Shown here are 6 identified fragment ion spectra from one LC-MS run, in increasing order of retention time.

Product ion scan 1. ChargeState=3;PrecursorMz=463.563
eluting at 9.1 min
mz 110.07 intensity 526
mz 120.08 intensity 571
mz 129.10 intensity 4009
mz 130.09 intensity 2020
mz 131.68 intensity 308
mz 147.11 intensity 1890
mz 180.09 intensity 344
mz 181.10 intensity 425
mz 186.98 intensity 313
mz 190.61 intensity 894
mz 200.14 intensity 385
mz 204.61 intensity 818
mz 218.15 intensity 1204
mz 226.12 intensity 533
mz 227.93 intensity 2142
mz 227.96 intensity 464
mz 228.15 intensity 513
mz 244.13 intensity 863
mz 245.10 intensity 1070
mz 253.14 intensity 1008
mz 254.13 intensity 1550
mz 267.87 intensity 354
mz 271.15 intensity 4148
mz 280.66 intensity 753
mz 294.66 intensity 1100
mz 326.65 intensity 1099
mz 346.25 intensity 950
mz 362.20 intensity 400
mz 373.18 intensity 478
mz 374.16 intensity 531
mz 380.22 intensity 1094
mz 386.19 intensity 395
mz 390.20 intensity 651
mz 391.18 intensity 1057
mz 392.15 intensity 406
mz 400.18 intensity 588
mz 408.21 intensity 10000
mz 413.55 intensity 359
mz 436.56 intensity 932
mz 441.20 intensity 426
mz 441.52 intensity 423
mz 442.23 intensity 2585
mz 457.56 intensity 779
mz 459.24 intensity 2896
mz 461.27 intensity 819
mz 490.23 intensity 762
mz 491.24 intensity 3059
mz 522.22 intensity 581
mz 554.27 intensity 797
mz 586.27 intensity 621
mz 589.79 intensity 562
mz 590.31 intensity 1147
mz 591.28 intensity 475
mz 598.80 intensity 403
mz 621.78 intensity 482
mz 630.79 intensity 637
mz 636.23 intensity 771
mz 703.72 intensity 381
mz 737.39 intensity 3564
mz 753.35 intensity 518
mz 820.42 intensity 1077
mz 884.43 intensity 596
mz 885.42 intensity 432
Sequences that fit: {"NRHPM[Oxidation]FEDKAK": "secure"}
Fragment ions:
b3: 408.21
b2: 271.15
y1-H2O: 129.10
y6: 737.39
y8²⁺: 491.24
y8-CH4SO²⁺: 459.24
precursor-CH4SO³⁺: 442.23
y1-NH3: 130.09
y1: 147.11
b2-NH3: 254.13
y2: 218.15
y5: 590.31
b5²⁺: 326.65
a3: 380.22
y7-CH4SO: 820.42
internal PM[Oxidation]: 245.10
b3-NH3: 391.18
b2-H2O: 253.14
y3: 346.25
b4-H2O²⁺: 244.13
y4: 461.27
b3²⁺: 204.61
precursor-H2O³⁺: 457.56
internal PM[Oxidation]FED: 636.23
b3-H2O: 390.20
b9²⁺: 586.27
y7: 884.43
b6²⁺: 400.18
b8²⁺: 522.22
F immonium: 120.08
H immonium: 110.07
b10²⁺: 621.78
internal FED: 392.15
y2-H2O: 200.14

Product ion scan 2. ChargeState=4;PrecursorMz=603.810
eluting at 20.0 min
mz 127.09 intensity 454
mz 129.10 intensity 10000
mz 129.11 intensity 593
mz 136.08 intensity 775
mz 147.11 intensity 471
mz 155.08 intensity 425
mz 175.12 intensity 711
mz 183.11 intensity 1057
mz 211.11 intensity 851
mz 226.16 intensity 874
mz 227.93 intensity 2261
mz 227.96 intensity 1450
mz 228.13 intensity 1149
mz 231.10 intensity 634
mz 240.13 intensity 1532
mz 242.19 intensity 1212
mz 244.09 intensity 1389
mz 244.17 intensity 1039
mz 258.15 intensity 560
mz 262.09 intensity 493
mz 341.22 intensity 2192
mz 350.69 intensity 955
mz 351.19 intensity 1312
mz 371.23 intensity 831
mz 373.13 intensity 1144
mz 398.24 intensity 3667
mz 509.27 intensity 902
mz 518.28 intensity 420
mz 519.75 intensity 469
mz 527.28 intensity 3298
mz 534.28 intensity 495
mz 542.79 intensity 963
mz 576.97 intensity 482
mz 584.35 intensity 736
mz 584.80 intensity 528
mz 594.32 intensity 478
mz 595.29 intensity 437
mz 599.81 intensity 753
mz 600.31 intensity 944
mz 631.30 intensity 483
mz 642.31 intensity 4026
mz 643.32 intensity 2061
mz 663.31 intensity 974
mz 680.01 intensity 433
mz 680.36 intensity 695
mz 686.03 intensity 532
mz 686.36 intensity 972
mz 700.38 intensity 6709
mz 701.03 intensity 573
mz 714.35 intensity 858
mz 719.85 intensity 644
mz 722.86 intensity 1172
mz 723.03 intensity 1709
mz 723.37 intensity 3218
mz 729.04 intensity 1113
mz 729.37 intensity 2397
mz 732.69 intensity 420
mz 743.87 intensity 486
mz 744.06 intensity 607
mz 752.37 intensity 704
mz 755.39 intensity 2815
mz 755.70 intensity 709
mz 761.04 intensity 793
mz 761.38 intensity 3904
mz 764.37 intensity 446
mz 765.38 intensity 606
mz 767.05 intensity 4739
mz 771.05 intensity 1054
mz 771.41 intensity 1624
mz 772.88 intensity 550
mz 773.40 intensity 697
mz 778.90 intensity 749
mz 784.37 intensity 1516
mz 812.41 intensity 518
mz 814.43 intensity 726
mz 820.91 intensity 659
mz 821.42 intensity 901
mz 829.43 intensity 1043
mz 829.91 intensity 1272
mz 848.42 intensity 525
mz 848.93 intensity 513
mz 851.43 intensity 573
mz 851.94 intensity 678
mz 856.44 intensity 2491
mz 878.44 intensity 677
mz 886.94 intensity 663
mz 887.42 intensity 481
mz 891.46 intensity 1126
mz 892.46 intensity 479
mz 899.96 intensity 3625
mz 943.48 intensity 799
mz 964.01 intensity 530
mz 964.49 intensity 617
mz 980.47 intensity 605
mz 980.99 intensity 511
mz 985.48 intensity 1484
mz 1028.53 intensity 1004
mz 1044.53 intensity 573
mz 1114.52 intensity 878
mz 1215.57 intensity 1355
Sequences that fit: {"LNEEKPKETKTEETLDEGPPK": "secure"}
Fragment ions:
y1-H2O: 129.10
y20³⁺: 767.05
y6: 642.31
y4: 398.24
y16²⁺: 899.96
y5: 527.28
y7: 755.39
y8: 856.44
y19³⁺+i: 729.37
y3: 341.22
y9: 985.48
y11: 1215.57
y13²⁺: 722.86
b2: 228.13
internal NEE: 373.13
y19³⁺: 729.04
b14²⁺: 829.43
y2: 244.17
y18²⁺: 1028.53
y18³⁺+i: 686.36
y16³⁺: 600.31
y5-H2O: 509.27
b14-NH3²⁺+i: 821.42
y10: 1114.52
y2-H2O: 226.16
y13-NH3²⁺: 714.35
b2-NH3: 211.11
b16²⁺: 943.48
b13²⁺: 778.90
internal PKETK: 584.35
b14-NH3²⁺: 820.91
y15²⁺: 851.43
y18³⁺: 686.03
y17²⁺: 964.01
y1: 147.11

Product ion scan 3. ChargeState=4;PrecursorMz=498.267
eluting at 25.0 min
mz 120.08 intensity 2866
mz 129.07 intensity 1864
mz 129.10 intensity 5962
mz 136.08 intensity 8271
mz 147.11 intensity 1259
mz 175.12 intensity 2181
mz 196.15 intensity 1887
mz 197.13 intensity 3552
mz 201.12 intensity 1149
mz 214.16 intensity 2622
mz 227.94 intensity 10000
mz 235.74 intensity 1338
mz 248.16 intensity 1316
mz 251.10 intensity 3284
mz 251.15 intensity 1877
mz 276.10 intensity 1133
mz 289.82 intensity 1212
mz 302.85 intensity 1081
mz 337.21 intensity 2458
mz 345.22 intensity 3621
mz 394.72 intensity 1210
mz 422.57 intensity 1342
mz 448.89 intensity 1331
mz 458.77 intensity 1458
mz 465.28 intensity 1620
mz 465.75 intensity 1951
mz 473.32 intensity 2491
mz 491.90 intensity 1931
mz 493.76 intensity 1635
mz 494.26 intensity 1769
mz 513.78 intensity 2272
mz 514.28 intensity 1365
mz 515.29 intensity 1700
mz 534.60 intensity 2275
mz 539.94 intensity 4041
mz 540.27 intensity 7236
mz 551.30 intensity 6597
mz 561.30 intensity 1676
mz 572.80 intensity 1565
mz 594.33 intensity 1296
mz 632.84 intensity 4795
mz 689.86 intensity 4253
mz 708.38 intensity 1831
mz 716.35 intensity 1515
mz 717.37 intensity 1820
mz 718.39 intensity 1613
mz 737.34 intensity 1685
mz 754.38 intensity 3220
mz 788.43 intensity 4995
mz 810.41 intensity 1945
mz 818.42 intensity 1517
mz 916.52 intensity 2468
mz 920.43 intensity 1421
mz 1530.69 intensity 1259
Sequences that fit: {"QILQENYGQKDAEKVAR": "secure"}
Fragment ions:
Y immonium: 136.08
y10²⁺: 551.30
y7: 788.43
y11²⁺: 632.84
y12²⁺: 689.86
y3: 345.22
y13²⁺: 754.38
a2: 214.16
y4: 473.32
y8: 916.52
y6²⁺: 337.21
y9-H2O²⁺: 513.78
y1: 175.12
b6-H2O: 708.38
precursor-H2O⁴⁺: 493.76
b4-H2O: 465.28
y14²⁺: 818.42
y8²⁺: 458.77
y9-NH3²⁺: 514.28
b5-H2O: 594.33
y7²⁺: 394.72

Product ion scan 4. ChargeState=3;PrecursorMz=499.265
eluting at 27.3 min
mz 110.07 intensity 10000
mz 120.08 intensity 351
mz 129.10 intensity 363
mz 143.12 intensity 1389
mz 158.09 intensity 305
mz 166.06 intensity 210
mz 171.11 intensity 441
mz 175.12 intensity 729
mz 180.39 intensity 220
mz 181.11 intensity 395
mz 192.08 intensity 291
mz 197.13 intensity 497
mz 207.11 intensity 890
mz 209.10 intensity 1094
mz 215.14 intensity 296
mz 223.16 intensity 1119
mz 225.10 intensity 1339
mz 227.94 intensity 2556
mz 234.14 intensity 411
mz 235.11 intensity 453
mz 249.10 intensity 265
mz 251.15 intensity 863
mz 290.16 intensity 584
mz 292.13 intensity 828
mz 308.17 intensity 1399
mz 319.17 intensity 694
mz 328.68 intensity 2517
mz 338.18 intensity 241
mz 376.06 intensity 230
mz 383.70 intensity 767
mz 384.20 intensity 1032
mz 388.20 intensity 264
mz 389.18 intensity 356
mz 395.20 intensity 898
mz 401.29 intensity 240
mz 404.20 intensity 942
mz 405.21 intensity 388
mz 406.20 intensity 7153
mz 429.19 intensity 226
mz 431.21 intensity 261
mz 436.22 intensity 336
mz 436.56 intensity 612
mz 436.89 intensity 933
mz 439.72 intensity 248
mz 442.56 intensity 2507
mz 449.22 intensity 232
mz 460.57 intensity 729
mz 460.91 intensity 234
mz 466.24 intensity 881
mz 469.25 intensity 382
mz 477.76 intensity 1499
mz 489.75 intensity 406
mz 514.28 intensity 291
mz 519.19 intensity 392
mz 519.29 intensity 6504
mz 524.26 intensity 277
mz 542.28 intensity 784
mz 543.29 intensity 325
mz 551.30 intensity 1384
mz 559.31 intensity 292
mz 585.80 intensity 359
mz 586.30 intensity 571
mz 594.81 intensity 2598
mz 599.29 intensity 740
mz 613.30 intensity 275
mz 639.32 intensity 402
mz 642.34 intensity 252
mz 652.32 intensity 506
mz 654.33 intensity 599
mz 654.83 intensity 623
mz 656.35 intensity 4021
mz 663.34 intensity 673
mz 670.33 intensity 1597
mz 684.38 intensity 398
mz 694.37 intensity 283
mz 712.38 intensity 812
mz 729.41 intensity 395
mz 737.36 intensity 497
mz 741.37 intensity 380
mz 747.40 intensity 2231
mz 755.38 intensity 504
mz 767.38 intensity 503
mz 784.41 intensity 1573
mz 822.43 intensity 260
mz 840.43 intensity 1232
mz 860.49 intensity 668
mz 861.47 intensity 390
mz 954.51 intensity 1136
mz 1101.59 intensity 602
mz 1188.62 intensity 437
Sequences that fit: {"VAHSFGLQHLSSGR": "secure"}
Fragment ions:
H immonium: 110.07
y4: 406.20
y5: 519.29
y6: 656.35
y11²⁺: 594.81
y6²⁺: 328.68
y12³⁺: 442.56
y7: 784.41
y9²⁺: 477.76
b3: 308.17
a2: 143.12
y10²⁺: 551.30
internal HS: 225.10
b8: 840.43
y9: 954.51
internal HL-CO: 223.16
internal AH: 209.10
y7-NH3²⁺: 384.20
b4: 395.20
internal SF-CO: 207.11
internal HL: 251.15
internal SFG: 292.13
b7: 712.38
b5: 542.28
y7-H2O²⁺: 383.70
b6: 599.29
y1: 175.12
y3: 319.17
y12²⁺: 663.34
y12-NH3²⁺: 654.83
y10: 1101.59
y12-H2O²⁺: 654.33
b3-H2O: 290.16
y11-NH3²⁺: 586.30
y7-NH3: 767.38
internal SF: 235.11
b2: 171.11
y11: 1188.62
y6-NH3: 639.32
internal AH-CO: 181.11
internal SFGL: 405.21
y9-NH3²⁺: 469.25
y11-H2O²⁺: 585.80
y4-NH3: 389.18
F immonium: 120.08
y1-NH3: 158.09
a5: 514.28
b7-H2O: 694.37
b5-H2O: 524.26
y4-H2O: 388.20
b8-H2O: 822.43
internal HSFG: 429.19

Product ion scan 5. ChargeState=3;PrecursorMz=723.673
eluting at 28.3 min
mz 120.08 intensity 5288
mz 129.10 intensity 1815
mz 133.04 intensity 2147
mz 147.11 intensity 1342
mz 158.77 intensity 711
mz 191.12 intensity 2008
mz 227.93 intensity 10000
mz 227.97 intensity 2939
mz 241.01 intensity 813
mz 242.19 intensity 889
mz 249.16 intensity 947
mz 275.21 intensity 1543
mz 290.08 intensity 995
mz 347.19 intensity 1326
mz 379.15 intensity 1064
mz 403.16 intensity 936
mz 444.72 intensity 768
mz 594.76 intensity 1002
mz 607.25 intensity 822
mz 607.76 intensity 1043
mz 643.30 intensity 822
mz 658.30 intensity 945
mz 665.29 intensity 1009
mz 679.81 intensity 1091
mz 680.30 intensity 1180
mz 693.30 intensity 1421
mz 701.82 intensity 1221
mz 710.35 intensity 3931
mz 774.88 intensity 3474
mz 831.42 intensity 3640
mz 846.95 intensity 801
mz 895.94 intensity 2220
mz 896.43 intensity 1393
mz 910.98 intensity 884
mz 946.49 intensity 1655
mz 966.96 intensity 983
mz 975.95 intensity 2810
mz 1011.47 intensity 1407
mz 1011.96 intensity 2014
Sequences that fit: {"FAC[Carbamidomethyl]ELEGNSSRWQEKAEK": "probable"}
Fragment ions:
F immonium: 120.08
y12²⁺: 710.35
y14²⁺: 831.42
y13²⁺: 774.88
y16²⁺: 975.95
y15²⁺: 895.94
C(cam) immonium: 133.04
b17²⁺: 1011.96
a2: 191.12
y1-H2O: 129.10
y17²⁺: 1011.47
y1: 147.11
y3: 347.19
b3: 379.15
internal C[Carbamidomethyl]E: 290.08
y16-H2O²⁺: 966.96

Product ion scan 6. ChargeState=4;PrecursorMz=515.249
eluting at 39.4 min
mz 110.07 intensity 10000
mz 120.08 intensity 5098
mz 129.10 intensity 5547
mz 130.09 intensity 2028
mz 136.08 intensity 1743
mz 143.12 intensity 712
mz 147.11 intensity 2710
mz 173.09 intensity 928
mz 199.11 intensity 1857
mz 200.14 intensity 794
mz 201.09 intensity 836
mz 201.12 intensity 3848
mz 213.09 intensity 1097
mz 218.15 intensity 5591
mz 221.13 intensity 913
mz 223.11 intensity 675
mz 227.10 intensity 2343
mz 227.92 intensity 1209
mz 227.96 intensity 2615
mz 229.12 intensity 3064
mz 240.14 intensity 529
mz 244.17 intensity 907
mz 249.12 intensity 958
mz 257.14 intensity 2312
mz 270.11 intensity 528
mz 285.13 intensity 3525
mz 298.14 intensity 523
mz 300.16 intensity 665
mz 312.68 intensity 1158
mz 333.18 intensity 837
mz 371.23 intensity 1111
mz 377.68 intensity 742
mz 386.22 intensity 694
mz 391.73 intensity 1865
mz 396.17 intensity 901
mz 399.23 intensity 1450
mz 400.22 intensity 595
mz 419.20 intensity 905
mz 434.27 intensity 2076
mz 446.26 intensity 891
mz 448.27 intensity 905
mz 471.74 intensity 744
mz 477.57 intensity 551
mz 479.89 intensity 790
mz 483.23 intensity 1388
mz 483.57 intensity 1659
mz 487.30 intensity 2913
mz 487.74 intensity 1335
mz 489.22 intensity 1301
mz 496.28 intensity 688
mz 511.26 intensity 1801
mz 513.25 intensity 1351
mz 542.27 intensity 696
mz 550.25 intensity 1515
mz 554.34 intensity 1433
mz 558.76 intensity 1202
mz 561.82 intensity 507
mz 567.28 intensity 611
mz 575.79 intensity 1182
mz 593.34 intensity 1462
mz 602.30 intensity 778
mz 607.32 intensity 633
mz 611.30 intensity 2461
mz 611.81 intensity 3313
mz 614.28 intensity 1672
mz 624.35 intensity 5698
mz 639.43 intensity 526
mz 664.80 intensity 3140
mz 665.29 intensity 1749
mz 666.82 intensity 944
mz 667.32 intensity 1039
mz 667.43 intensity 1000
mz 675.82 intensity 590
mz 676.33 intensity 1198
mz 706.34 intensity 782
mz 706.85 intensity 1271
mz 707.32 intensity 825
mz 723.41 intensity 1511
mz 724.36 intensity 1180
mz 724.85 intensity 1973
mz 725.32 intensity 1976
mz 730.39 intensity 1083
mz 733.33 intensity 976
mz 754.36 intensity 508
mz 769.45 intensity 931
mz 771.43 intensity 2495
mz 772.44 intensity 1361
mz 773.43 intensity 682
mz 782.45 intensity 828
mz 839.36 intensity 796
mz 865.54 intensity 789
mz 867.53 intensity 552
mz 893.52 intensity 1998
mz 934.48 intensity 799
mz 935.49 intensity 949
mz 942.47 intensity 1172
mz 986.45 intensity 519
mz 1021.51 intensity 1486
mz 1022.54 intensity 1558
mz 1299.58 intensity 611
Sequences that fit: {"HFEKPDTFNPDHFLDAK": "secure"}
Fragment ions:
H immonium: 110.07
y2: 218.15
y1-H2O: 129.10
F immonium: 120.08
y2-NH3: 201.12
b2: 285.13
b11²⁺: 664.80
y1: 147.11
a2: 257.14
y1-NH3: 130.09
internal PDHFLD: 725.32
b15³⁺: 614.28
y5: 593.34
b12³⁺: 489.22
b9²⁺: 558.76
y8: 942.47
y6: 730.39
b12²⁺: 733.33
b7-H2O²⁺: 419.20
b3-H2O: 396.17
y4: 446.26
y3: 333.18
y2-H2O: 200.14
y10²⁺: 602.30
y8²⁺: 471.74
b6²⁺: 377.68
b4: 542.27
internal LDA: 300.16
b6: 754.36
Further peaks fit a co-eluting peptide: VEGLVQRLPEPEAESYFHSRPK (5+), giving b2 229.12, y2 244.17, b4 399.23, y4 487.30, y6 771.43, b7 782.45

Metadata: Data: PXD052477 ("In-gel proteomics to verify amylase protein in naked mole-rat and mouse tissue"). The study's record names Mus musculus and Heterocephalus glaber. Experimental condition: extract: in-gel tryptic digest. Protease: trypsin. Mass spectrometer: Orbitrap Exploris 480. Fragmentation method: HCD.